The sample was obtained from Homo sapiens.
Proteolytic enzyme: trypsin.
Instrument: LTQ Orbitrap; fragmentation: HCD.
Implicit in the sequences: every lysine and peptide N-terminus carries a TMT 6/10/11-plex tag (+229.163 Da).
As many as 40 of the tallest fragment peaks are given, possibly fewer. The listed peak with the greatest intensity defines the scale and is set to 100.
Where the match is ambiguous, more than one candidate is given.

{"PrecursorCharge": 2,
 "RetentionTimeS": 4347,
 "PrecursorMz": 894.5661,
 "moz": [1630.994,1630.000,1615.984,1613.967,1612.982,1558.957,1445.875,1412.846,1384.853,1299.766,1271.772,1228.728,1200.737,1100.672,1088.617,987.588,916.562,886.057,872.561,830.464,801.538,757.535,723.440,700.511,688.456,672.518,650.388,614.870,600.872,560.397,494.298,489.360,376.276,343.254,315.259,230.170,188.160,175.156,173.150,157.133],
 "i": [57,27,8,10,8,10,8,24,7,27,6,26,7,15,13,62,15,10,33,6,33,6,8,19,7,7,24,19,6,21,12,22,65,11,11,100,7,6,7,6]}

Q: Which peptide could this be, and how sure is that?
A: LKGDDLQAIK (99%)

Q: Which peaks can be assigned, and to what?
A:
| m/z | ion |
|---|---|
| 230.170 | intact tag |
| 315.259 | a1 |
| 343.254 | b1 |
| 376.276 | y1 |
| 489.360 | y2 |
| 494.298 | b5^2 |
| 560.397 | y3 |
| 614.870 | b7^2 |
| 650.388 | b8^2 |
| 672.518 | a2 |
| 688.456 | y4 |
| 700.511 | b2 |
| 723.440 | y9^2 |
| 757.535 | b3 |
| 801.538 | y5 |
| 872.561 | b4 |
| 886.057 | prec-17^2 |
| 916.562 | y6 |
| 987.588 | b5 |
| 1088.617 | y8 |
| 1100.672 | b6 |
| 1200.737 | a7 |
| 1228.728 | b7 |
| 1271.772 | a8 |
| 1299.766 | b8 |
| 1384.853 | a9 |
| 1412.846 | b9 |
| 1445.875 | y9 |

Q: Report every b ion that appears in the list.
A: b1, b2, b3, b4, b5, b6, b7, b8 and b9.

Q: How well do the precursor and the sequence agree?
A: The deviation from the calculated m/z of 894.5635 is +2.9 ppm.

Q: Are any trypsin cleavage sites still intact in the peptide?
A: 1 skipped, after K2.